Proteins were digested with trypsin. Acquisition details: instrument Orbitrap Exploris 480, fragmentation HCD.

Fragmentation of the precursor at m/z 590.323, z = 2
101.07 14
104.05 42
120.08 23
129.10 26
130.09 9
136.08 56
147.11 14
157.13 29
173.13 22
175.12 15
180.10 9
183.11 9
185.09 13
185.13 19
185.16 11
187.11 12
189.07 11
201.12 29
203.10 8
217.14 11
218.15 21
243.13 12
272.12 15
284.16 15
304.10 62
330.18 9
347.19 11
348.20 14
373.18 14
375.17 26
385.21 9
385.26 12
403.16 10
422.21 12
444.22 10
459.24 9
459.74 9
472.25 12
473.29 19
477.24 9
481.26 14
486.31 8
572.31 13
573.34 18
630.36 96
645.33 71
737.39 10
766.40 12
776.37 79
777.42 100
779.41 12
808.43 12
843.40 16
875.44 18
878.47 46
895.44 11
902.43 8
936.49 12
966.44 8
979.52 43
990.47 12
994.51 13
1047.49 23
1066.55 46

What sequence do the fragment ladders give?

Precursor: m/z 590.323; charge: 2+; neutral mass: 1178.631 Da.

Reading from the C-terminal end, the y series starts at water plus a proton (19.018):
y1 175.12: +156.10 = R
y3 385.26: +210.14 = a gap that may be L/I + P (this step gives no order)
y4 486.31: +101.05 = T
y5 573.34: +87.03 = S
y6 630.36: +57.02 = G
y7 777.42: +147.06 = F
y8 878.47: +101.05 = T
y9 979.52: +101.05 = T
y10 1066.55: +87.03 = S
Between the last y ion and the whole peptide (MH+): 113.09 = L/I

These singly charged ions give only part of the sequence: LSTTFGST(210.14 Da)R. Each L may be isoleucine.

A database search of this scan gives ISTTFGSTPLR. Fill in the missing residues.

PL weighs 210.137, for the gap of 210.14.
Its calculated mass is 1178.630 Da, and the precursor gives 1178.631.

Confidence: firm
Fragment annotation:
120.08,imm F
173.13,a2
175.12,y1
183.11,b2-H2O
201.12,b2
284.16,b3-H2O
385.21,b4-H2O
385.26,y3
481.26,y9-H2O(2+)
486.31,y4
573.34,y5
630.36,y6
777.42,y7
878.47,y8
979.52,y9
1066.55,y10
Likely interfering peptide: MGDVMGDLQGR (2+, m/z 589.77): b2 189.07, b3 304.10, b4 403.16, y6 645.33, y7 776.37, y8 875.44, y9 990.47, y10 1047.49